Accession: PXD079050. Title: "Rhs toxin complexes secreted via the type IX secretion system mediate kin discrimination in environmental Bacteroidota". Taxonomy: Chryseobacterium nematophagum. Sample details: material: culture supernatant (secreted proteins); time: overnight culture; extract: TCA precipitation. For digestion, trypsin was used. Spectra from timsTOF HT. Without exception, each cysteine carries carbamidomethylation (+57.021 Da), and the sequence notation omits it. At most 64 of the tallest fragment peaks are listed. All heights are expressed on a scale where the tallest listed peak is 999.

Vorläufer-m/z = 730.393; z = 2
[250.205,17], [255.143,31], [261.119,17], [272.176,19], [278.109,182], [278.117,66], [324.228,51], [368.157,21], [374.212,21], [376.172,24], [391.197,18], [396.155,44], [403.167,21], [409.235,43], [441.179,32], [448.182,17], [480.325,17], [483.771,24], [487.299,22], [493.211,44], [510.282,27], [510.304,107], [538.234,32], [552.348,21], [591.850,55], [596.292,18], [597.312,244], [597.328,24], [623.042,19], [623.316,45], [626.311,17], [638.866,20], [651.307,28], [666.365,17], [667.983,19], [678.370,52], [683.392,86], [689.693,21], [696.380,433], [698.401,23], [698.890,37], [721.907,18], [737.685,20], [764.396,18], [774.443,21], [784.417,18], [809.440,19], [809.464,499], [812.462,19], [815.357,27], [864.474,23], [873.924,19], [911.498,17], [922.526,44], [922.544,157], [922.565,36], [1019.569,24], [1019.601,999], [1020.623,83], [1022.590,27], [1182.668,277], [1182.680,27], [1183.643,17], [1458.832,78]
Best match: YNYPIIVSTHPR
Estimated confidence: confident, 99%
PTMs: none
Intensity explained: 69%
Cleavages seen: 9 of 11
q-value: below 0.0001
Order not fixed by the main ion series: Y1-N2, P11-R12
Ion assignments:
ion	m/z
y2-NH3	255.143
y2	272.176
b2	278.117
int(PII)	324.228
int(YPI)	374.212
y3	409.235
b3	441.179
y4	510.282
y9++	510.304
b4	538.234
y5	597.312
b5	651.307
y6-H2O	678.370
y6	696.380
b6	764.396
y7	809.464
y8	922.544
y9	1019.601
y10	1182.668